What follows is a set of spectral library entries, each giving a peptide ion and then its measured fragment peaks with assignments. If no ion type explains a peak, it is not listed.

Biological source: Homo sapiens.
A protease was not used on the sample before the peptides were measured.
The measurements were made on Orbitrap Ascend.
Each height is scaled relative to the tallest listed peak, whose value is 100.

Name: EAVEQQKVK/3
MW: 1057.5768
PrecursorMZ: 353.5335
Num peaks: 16
129.10 44 y1-H2O+
130.09 27 y1-NH3+
147.11 16 y1+
173.09 8 a2+
183.08 11 b2-H2O+
246.18 15 y2+
307.19 12 y5-NH3++
374.28 12 y3+
380.22 11 y6++
485.31 12 y4-NH3+
502.34 16 y4+
613.37 13 y5-NH3+
630.40 16 y5+
741.43 100 y6-H2O+
759.44 31 y6+
858.51 20 y7+
Certainty: 0.99